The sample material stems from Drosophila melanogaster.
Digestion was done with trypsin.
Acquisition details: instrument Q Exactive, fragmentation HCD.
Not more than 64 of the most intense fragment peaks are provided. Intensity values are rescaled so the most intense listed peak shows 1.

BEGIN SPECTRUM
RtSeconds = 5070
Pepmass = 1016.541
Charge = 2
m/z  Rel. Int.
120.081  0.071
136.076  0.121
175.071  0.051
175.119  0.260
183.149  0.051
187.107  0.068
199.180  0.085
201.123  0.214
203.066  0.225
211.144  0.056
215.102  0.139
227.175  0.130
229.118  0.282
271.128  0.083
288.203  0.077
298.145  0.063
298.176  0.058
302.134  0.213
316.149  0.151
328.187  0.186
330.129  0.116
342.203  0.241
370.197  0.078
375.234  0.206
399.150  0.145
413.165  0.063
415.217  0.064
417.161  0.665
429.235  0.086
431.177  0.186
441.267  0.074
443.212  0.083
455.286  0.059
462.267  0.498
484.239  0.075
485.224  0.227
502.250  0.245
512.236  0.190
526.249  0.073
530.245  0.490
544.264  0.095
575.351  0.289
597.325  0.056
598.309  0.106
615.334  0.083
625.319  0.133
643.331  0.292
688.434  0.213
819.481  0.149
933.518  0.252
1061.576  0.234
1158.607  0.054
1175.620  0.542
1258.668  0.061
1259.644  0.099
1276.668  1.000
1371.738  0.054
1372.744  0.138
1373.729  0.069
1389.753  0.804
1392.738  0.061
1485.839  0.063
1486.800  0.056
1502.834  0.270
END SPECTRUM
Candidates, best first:
1. SDVDLLLTNQNMLLSSIR: 99%
Matched intensity: 81% | Backbone bonds with an ion: 16 of 17 | Source protein: Ergic53, isoform A (ergic53, Q9V3A8) | Location: 383-400 | Taxon: Drosophila melanogaster
Matched peaks:
175.119,y1
288.203,y2
375.234,y3
462.267,y4
575.351,y5
688.434,y6
819.481,y7
933.518,y8
1061.576,y9
1175.620,y10
1276.668,y11
1389.753,y12
1502.834,y13
203.066,b2
302.134,b3
417.161,b4
530.245,b5
643.331,b6
1259.644,y11-NH3
1371.738,y12-H2O
399.150,b4-H2O
512.236,b5-H2O
625.319,b6-H2O
175.071,a2
502.250,a5
615.334,a6
187.107,DV-CO internal
199.180,LL-CO internal
201.123,LS internal
215.102,DV internal
227.175,LL internal
229.118,DL internal
328.187,VDL internal
330.129,DVD internal
342.203,DLL internal
441.267,VDLL internal
443.212,DVDL internal
455.286,DLLL internal